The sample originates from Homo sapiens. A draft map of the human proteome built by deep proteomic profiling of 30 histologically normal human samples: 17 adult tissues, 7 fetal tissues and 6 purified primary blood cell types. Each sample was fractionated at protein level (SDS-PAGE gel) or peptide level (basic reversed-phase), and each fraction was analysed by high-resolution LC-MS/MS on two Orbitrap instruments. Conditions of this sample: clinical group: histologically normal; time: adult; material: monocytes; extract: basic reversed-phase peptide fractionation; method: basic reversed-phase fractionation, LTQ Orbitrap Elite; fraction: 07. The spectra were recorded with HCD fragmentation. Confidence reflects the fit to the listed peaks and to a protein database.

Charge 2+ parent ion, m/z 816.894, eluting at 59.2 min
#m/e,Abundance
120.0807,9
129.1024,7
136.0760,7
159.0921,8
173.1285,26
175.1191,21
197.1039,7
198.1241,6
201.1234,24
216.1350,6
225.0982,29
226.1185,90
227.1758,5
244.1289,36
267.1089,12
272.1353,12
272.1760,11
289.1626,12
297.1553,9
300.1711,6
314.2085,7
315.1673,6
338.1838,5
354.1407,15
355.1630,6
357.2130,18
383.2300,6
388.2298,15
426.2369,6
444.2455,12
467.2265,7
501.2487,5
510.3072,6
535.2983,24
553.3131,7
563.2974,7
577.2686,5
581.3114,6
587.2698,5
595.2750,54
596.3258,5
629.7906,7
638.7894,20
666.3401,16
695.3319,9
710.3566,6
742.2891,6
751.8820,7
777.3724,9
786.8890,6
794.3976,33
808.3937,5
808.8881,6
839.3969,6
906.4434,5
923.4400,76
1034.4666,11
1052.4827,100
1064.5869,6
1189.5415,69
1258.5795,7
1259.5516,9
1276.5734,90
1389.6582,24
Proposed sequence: (carb)-SILSHEEQMFVNR
Confidence: 0.99
Close rivals: none close
Modified residues: carbamylation on the N-terminus
Theoretical neutral mass: 1631.7726 Da
Explained intensity: 86%
Source protein: Versican core protein (VCAN, P13611)
Precursor neutral mass: 1631.773 Da
Ion assignments: 120.0807: immonium F | 173.1285: int LS-CO | 175.1191: y1 | 197.1039: int SH-CO | 201.1234: int LS | 216.1350: a2 | 225.0982: int SH | 226.1185: b2-H2O | 227.1758: int IL | 244.1289: b2 | 267.1089: int HE | 272.1353: y2-NH3 | 289.1626: y2 | 314.2085: int ILS | 338.1838: int LSH | 354.1407: int SHE | 357.2130: b3 | 388.2298: y3 | 426.2369: b4-H2O | 444.2455: b4 | 467.2265: int LSHE | 535.2983: y4 | 563.2974: b5-H2O | 595.2750: y9++ | 629.7906: y10-H2O++ | 638.7894: y10++ | 666.3401: y5 | 695.3319: y11++ | 751.8820: y12++ | 777.3724: y6-NH3 | 794.3976: y6 | 839.3969: b7 | 923.4400: y7 | 1034.4666: y8-H2O | 1052.4827: y8 | 1189.5415: y9 | 1259.5516: y10-NH3 | 1276.5734: y10 | 1389.6582: y11